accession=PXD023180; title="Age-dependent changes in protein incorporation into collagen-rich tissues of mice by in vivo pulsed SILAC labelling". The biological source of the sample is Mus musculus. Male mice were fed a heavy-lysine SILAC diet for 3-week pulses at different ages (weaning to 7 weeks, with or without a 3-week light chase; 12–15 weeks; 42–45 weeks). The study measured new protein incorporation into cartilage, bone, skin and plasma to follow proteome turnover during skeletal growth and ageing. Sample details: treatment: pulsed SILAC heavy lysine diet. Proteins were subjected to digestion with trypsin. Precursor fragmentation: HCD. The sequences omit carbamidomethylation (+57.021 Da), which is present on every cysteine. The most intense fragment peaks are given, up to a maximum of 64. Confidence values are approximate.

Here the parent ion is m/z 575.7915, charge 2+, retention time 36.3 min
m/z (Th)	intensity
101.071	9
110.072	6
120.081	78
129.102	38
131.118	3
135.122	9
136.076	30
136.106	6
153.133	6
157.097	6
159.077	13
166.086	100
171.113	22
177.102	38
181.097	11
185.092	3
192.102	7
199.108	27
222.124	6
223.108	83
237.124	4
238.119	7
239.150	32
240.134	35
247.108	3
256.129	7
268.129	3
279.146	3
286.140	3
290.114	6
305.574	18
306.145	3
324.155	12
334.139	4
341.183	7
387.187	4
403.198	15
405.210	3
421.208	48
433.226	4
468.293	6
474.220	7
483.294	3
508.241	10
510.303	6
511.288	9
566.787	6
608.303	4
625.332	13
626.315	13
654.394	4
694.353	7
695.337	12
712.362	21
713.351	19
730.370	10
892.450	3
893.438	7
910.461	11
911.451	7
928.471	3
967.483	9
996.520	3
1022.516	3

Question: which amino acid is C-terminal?
That is phenylalanine (F).

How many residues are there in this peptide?
The peptide is 11 residues long.

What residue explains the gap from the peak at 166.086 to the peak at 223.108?
The separation is 57.022, consistent with glycine (G) at residue mass 57.021.

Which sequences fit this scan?
QKTGLDSPTGF (prob. 99%)

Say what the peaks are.
101.071 -> a1; 120.081 -> imm. F; 157.097 -> int(SP-CO); 159.077 -> int(TG); 166.086 -> y1; 171.113 -> int(GL); 181.097 -> int(PT-H2O); 185.092 -> int(SP); 199.108 -> int(PT); 223.108 -> y2; 238.119 -> int(PTG-H2O); 239.150 -> b2-H2O; 240.134 -> b2-NH3; 256.129 -> int(PTG); 286.140 -> int(GLD); 306.145 -> y3-H2O; 324.155 -> y3; 341.183 -> b3-NH3; 387.187 -> int(TGLD); 403.198 -> y4-H2O; 405.210 -> b8-H2O^2; 421.208 -> y4; 508.241 -> y5; 510.303 -> b5-H2O; 511.288 -> b5-NH3; 566.787 -> precursor-H2O^2; 625.332 -> b6-H2O; 626.315 -> b6-NH3; 712.362 -> b7-H2O; 713.351 -> b7-NH3; 730.370 -> b7; 910.461 -> b9-H2O; 911.451 -> b9-NH3; 928.471 -> b9; 967.483 -> b10-H2O; 1022.516 -> y10